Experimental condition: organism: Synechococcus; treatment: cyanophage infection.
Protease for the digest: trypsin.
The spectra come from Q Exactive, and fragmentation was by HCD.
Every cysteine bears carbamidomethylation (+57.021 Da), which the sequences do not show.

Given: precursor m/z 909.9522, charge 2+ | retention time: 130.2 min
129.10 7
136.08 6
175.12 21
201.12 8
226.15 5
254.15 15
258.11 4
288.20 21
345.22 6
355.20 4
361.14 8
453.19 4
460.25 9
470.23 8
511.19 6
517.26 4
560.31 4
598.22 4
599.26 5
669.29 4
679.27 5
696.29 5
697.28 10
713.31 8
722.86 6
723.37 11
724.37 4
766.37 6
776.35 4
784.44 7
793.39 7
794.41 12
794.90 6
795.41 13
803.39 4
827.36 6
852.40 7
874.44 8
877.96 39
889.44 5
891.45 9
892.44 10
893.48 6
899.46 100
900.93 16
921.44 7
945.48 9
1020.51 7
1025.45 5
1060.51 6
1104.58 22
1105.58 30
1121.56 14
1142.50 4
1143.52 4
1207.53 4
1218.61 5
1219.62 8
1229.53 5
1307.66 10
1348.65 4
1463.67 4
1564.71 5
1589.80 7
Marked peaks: 175.12 y(1) +R, 345.22 y(3) +AV, 560.31 y(6) +AGS, 803.39 y(8) +NE, 1060.51 y(11) +DAA, 1207.53 y(12) +M(ox), 874.44 b(8), 945.48 b(9) +A, 877.96 precursor-CH4SO++, 900.93 precursor-H2O++
Hits: {"KLAGELM(ox)DAANEAGSAVR": "90%"}
Modifications: oxidation on M7
Formula: C74H127N23O28S
Monoisotopic mass: 1817.8942 Da
Mass error: -2.4 ppm
Explained intensity: 19%
Bond coverage: 8 of 17
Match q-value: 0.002
Precursor neutral mass: 1817.890 Da
Order not fixed by the main ion series: K1-L6, N11-E12, A13-S15, A16-V17